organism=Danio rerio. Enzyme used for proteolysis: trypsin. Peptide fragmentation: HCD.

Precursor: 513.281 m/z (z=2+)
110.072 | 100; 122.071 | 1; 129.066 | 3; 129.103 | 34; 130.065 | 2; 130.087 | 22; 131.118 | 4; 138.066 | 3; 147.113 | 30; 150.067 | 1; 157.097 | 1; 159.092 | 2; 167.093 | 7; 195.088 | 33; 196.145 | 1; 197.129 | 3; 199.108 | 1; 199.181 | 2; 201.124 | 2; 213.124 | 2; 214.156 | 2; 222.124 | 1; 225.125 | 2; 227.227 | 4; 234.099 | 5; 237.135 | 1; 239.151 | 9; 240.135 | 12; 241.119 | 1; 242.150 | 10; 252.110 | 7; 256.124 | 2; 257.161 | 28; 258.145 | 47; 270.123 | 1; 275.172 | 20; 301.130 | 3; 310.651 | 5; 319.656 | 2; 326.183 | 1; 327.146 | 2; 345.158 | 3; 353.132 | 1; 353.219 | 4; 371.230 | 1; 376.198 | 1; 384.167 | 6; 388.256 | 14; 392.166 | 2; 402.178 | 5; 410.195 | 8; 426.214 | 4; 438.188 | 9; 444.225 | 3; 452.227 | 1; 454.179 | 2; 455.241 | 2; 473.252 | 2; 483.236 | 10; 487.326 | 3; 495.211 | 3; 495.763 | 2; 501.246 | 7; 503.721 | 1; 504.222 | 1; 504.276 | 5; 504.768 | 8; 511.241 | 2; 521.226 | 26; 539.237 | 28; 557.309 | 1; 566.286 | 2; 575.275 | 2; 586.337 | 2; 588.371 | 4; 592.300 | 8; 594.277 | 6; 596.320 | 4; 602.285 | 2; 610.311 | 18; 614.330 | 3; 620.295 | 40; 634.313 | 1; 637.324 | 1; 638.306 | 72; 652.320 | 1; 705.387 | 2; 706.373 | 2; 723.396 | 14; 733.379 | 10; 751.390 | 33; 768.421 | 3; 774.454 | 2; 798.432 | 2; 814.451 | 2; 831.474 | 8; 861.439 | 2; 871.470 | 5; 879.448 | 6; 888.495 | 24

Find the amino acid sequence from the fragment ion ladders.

The uncharged mass of the precursor at m/z 513.281 (2+) is 1024.547 Da.

y series, read from the C-terminus, starting from water plus a proton (19.018):
y1 147.113: +128.095 = K
y2 275.172: +128.059 = Q
y3 388.256: +113.084 = L/I
y4 487.326: +99.070 = V
y5 588.371: +101.045 = T
y6 774.454: +186.083 = W
y7 831.474: +57.020 = G
y8 888.495: +57.021 = G
Spacing between the final y ion and MH+: 137.06 = H

Beginning at a proton (1.007), read the b ions from the N-terminus:
b2 195.088: +194.081 = a gap consistent with G + H
b3 252.110: +57.022 = G
b4 438.188: +186.078 = W
b5 539.237: +101.049 = T
b6 638.306: +99.069 = V
b7 751.390: +113.084 = L/I
b8 879.448: +128.058 = Q
Step from the final b ion to the whole peptide (MH+ - H2O): 128.10 = K

The peptide in the match is HGGWTVIQK, at 1024.545 Da by calculation. The mass differences alone cannot distinguish L from I.

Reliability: 99%
Explained peaks: 110.072 = H immonium, 129.103 = y1-H2O, 130.087 = y1-NH3, 147.113 = y1, 159.092 = W immonium, 167.093 = a2, 195.088 = b2, 201.124 = internal-TV, 214.156 = internal-IQ-CO, 234.099 = b3-H2O, 242.150 = internal-IQ, 252.110 = b3, 257.161 = y2-H2O, 258.145 = y2-NH3, 270.123 = b5 2+, 275.172 = y2, 301.130 = internal-GGW, 310.651 = b6-H2O 2+, 319.656 = b6 2+, 327.146 = internal-GWT-H2O, 345.158 = internal-GWT, 371.230 = y3-NH3, 376.198 = b7 2+, 388.256 = y3, 402.178 = internal-GGWT, 410.195 = a4, 438.188 = b4, 444.225 = internal-GWTV, 487.326 = y4, 504.276 = prec-H2O 2+, 504.768 = prec-NH3 2+, 511.241 = a5, 521.226 = b5-H2O, 539.237 = b5, 588.371 = y5, 610.311 = a6, 620.295 = b6-H2O, 638.306 = b6, 723.396 = a7, 733.379 = b7-H2O, 751.390 = b7, 774.454 = y6, 814.451 = y7-NH3, 831.474 = y7, 861.439 = b8-H2O, 871.470 = y8-NH3, 879.448 = b8, 888.495 = y8